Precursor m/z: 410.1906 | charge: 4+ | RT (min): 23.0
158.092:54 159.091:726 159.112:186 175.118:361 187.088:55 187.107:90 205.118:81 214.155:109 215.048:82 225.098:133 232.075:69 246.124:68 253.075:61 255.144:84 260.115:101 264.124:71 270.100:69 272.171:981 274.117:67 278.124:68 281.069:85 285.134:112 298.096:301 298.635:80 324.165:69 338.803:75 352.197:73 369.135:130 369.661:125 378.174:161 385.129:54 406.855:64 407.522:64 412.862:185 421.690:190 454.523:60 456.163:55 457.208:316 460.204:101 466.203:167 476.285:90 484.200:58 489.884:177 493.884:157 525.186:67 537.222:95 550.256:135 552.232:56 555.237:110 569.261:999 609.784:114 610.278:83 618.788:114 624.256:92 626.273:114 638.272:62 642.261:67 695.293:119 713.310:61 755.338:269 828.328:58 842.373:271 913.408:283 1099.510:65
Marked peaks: y1 at 175.118 | y2 at 272.171 | y3++ at 205.118 | y4 at 569.261 | y4++ at 285.134 | y5 at 755.338 | y5++ at 378.174 | y6 at 842.373 | y6++ at 421.690 | y7 at 913.408 | y7++ at 457.208 | y9 at 1099.510 | y9++ at 550.256 | y10++ at 618.788 | y10+++ at 412.862 | y11+++ at 466.203 | y12+++ at 489.884 | b5 at 626.273 | y1-NH3 at 158.092 | y2-NH3 at 255.144 | y4-NH3 at 552.232 | y5-NH3++ at 369.661 | y10-H2O++ at 609.784 | y10-NH3++ at 610.278 | a2 at 214.155 | int. SV-CO at 159.112 | int. SV at 187.107 | int. HS at 225.098 | int. AC[Carbamidomethyl] at 232.075 | int. SW-CO at 246.124 | int. C[Carbamidomethyl]H-CO at 270.100 | int. SW at 274.117 | int. C[Carbamidomethyl]H at 298.096 | int. HSV at 324.165 | int. AC[Carbamidomethyl]H at 369.135 | int. C[Carbamidomethyl]HS at 385.129 | int. AC[Carbamidomethyl]HS at 456.163 | int. C[Carbamidomethyl]HSV at 484.200 | immonium W at 159.091
Best match: [Carbamidomethyl]-LAC[Carbamidomethyl]HSVASWC[Carbamidomethyl]HPR - likely, 80%; else LAC[Carbamidomethyl]H[Carbamidomethyl]SVASWC[Carbamidomethyl]HPR - unlikely, 10%; else anything else - unlikely, 10%
Neutral mass: 1636.733 Da

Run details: The sample analysed here came from Arabidopsis thaliana. The sample was digested using trypsin.